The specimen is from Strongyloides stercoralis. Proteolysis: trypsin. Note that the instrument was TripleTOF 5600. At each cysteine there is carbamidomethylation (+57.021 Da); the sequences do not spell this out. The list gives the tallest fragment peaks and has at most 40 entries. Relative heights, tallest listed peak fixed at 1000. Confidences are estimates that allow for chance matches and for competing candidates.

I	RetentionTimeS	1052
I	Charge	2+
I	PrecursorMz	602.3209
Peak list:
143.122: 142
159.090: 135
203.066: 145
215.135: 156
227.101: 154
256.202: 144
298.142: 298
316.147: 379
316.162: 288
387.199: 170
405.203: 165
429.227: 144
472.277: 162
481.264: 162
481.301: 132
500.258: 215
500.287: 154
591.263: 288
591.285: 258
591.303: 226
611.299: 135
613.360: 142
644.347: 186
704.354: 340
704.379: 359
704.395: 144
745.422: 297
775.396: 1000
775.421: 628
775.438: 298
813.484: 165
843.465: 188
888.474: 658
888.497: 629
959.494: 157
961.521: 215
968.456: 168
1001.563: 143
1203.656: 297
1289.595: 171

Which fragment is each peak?
y3 +EEK (405.20) | y4 +W (591.29) | y5 +L (704.35) | y6 +A (775.40) | y7 +L (888.47) | y8 +L (1001.56) | b2 +DS (203.07) | b3 +L (316.15) | b4 +L (429.23) | b6 +AL (613.36) | b3-H2O (298.14) | immonium W (159.09)

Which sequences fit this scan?
DSLLALWEEK
Posterior probability: 99%

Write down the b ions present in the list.
b2, b3, b4 and b6.

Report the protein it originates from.
SH3 domain-containing protein (A0A0K0ELE0), residues 464 to 473.

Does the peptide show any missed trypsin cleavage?
No site was missed.

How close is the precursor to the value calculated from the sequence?
Calculation gives m/z 602.3164, hence an error of +7.4 ppm.